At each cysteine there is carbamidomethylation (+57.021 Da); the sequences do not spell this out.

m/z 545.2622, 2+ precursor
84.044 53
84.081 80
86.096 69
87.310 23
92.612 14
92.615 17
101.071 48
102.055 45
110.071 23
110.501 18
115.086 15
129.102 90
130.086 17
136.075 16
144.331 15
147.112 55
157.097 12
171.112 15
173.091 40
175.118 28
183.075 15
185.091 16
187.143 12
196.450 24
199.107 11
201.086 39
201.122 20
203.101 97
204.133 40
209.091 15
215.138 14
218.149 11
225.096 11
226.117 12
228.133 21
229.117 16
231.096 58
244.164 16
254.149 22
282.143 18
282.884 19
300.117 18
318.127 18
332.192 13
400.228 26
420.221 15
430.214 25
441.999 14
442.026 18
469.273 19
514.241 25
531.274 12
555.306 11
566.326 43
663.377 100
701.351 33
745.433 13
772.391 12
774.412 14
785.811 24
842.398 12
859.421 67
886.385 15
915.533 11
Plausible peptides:
#1 TESAPREDGK	99%
Modified residues: none
Elemental formula: C43H72N14O19
Monoisotopic mass: 1088.5098 Da
Precursor error: +0.0 ppm
Share of listed intensity explained: 42%
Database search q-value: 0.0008
Peptide ends: one end was not made by the enzyme
Order taken from the database: T1-E2, P5-D8
Marked peaks:
203.101	a2
129.102	y1-H2O
84.081	imm. K-NH3
859.421	y8
231.096	b2
147.112	y1
84.044	imm. E-H2O
102.055	imm. E
204.133	y2
701.351	y6
430.214	y8++
318.127	b3
300.117	b3-H2O
130.086	y1-NH3
886.385	b8
772.391	y7
842.398	y8-NH3

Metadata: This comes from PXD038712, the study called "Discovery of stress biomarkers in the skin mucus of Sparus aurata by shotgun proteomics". Material from Sparus aurata was analysed. The sample: material: skin mucus; treatment: hypoxia. Protease for the digest: trypsin. The spectra were recorded on Q Exactive.